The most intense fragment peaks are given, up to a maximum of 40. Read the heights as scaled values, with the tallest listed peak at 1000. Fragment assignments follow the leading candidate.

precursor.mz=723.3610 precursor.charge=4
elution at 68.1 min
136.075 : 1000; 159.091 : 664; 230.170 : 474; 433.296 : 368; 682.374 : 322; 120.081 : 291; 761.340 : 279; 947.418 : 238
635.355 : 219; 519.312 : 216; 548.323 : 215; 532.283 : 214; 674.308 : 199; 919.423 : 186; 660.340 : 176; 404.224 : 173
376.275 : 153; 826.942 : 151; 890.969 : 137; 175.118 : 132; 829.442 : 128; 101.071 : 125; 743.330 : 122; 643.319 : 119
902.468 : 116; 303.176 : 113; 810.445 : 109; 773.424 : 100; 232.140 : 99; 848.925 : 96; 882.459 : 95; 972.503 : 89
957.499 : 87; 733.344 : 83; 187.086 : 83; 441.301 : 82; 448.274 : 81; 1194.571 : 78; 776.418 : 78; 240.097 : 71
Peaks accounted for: 175.118 is y1 +R; 232.140 is y2 +G; 303.176 is y3 +A; 404.224 is y4 +T; 532.283 is y5 +Q; 660.340 is y6 +Q; 773.424 is y7 +L; 902.468 is y8 +E; 1194.571 is y10 +YE; 776.418 is y11++ +K[+229.1629]; 826.942 is y12++ +T; 890.969 is y13++ +Q; 972.503 is y14++ +Y; 674.308 is b6; 761.340 is b7 +S; 947.418 is b8 +W; 848.925 is b12++; 643.319 is y6-NH3; 882.459 is y13-NH3++; 743.330 is b7-H2O; 733.344 is a7; 919.423 is a8; 101.071 is Imm-Q; 136.075 is Imm-Y; 159.091 is Imm-W; 230.170 is tag ion
Suggested sequence: SRTEAESWYQTK[+229.1629]YEELQQTAGR (secure)
Mass error: +1.8 ppm; Intensity explained: 69%

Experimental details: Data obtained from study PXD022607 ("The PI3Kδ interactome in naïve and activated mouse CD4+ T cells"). Species: Mus musculus. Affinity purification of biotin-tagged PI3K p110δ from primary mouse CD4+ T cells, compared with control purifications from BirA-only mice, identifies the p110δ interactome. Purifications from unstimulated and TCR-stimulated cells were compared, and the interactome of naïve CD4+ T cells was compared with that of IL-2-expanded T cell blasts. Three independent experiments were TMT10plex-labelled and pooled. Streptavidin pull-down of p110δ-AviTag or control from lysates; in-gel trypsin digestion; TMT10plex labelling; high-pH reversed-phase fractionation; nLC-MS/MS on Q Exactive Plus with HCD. The sample was digested using trypsin. Instrument: Q Exactive Plus (fragmentation by HCD).